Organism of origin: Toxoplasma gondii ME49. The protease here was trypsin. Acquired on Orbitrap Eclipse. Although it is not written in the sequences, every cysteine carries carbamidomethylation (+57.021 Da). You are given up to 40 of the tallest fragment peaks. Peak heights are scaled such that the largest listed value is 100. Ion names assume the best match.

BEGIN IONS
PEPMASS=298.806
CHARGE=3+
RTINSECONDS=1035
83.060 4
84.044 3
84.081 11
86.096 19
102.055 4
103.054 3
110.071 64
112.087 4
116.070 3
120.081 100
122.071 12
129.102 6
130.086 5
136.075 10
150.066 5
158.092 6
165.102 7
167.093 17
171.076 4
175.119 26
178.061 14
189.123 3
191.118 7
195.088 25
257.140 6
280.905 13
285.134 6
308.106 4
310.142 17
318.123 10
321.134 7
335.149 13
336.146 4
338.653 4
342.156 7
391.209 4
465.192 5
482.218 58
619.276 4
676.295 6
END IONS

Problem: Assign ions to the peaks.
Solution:
- 120.081: F immonium
- 110.071: H immonium
- 482.218: y(3)+
- 175.119: y(1)+
- 195.088: GH internal
- 167.093: GH-CO internal
- 310.142: y(4)++
- 335.149: y(2)+
- 318.123: y(2)-NH3+
- 191.118: a(2)+
- 342.156: FGH internal
- 676.295: y(5)+
- 158.092: y(1)-NH3+
- 257.140: HF-CO internal
- 285.134: HF internal
- 465.192: y(3)-NH3+
- 338.653: y(5)++
- 308.106: FC internal
- 112.087: R-NH3 immonium
- 619.276: y(4)+

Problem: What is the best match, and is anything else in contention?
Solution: AFGHFCR (0.99)

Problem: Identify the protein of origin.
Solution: Heat shock protein HSP21 (HSP21, A0A125YS40), residues 146 to 152.